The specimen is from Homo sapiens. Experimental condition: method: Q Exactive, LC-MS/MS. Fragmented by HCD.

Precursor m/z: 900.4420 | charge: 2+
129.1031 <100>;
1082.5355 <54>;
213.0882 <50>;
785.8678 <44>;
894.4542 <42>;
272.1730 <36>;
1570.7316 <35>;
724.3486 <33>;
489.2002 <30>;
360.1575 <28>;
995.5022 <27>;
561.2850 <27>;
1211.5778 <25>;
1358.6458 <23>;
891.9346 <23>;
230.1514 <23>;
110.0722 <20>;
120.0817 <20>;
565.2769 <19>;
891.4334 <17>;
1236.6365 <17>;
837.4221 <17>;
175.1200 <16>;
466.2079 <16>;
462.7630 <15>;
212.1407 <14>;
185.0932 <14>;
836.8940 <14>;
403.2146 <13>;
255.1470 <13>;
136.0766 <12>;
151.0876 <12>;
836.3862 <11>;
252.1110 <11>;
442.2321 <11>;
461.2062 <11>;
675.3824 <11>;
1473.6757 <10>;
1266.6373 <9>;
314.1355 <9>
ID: KTPDFESTGLYSAMPR
How sure: confident
Elemental formula: C79H122N20O26S
Precursor mass error: +7.5 ppm
Intensity explained: 73%
Cleavages seen: 13 of 15
Taxon: Homo sapiens
Residues the ladder does not order: G9-L10, S12-A13
Assigned peaks:
- 1082.5355: y10
- 213.0882: internal PD
- 785.8678: y14++
- 894.4542: y8
- 272.1730: y2
- 1570.7316: y14
- 724.3486: y6
- 489.2002: internal PDFE
- 360.1575: internal PDF
- 995.5022: y9
- 561.2850: y5
- 1211.5778: y11
- 1358.6458: y12
- 891.9346: prec-NH3++
- 230.1514: b2
- 120.0817: imm(F)
- 891.4334: prec-H2O++
- 175.1200: y1
- 212.1407: b2-H2O
- 185.0932: internal PD-CO
- 836.8940: y15++ iso1
- 403.2146: y3
- 255.1470: y2-NH3
- 136.0766: imm(Y)
- 836.3862: y15++
- 442.2321: b4
- 461.2062: internal TPDF
- 1473.6757: y13
- 314.1355: internal TPD